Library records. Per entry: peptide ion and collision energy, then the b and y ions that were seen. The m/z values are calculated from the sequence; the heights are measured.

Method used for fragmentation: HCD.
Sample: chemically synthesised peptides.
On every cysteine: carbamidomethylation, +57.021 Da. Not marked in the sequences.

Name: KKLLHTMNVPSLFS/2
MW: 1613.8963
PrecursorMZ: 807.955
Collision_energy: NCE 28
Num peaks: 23
253.118 41 y2
257.197 6 b2
366.202 5 y3
370.281 6 b3
453.234 2 y4
483.365 11 b4
483.781 5 b8++
533.315 31 b9++
550.287 79 y5
581.842 20 b10++
620.424 17 b5
625.358 41 b11++
649.356 8 y6
681.900 100 b12++
721.472 8 b6
755.434 90 b13++
763.398 1 y7
852.512 7 b7
966.555 15 b8
1065.624 87 b9
1132.546 4 y10
1249.708 6 b11
1362.793 11 b12

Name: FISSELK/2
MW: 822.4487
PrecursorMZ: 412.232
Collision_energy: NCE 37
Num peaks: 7
147.113 64 y1
260.197 90 y2
261.160 7 b2
389.239 7 y3
476.271 21 y4
563.304 100 y5
676.388 18 y6

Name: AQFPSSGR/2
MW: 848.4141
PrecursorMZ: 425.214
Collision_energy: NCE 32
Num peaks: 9
175.119 7 y1
200.103 58 b2
252.132 16 y5++
319.172 3 y3
325.666 7 y6++
347.171 4 b3
406.204 10 y4
503.257 100 y5
650.326 85 y6

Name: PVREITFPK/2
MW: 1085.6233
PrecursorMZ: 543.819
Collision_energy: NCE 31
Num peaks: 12
147.113 14 y1
244.166 95 y2
348.706 3 b6++
353.230 3 b3
391.234 7 y3
422.240 3 b7++
470.766 3 b8++
482.272 3 b4
492.282 2 y4
595.356 5 b5
696.404 22 b6
843.472 100 b7

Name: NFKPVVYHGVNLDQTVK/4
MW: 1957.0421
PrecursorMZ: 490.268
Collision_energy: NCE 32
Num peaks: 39
147.113 48 y1
174.118 1 y3++
238.147 2 y4++
246.181 23 y2
262.119 25 b2
293.671 1 b5++
295.661 3 y5++
343.205 1 b6++
347.229 35 y3
352.203 4 y6++
390.214 7 b3
419.224 1 b11+++
475.287 50 y4
487.266 2 b4
493.266 13 b8++
521.777 43 b9++
523.619 4 y14+++
555.799 9 y10++
571.311 27 b10++
586.335 12 b5
590.314 80 y5
615.340 8 y16+++
628.333 100 b11++
637.330 6 y11++
684.875 11 b12++
686.865 7 y12++
703.398 11 y6
736.399 3 y13++
742.388 8 b13++
784.925 9 y14++
806.418 2 b14++
817.441 5 y7
848.466 10 b7
916.510 2 y8
973.531 8 y9
985.525 3 b8
1042.547 1 b9
1110.590 2 y10
1273.654 2 y11

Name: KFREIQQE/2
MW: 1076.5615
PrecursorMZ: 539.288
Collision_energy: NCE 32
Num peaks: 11
148.060 19 y1
276.119 11 y2
337.703 16 b5++
401.732 43 b6++
432.272 9 b3
465.761 25 b7++
561.314 21 b4
674.398 37 b5
802.457 100 b6
930.516 10 b7
949.474 57 y7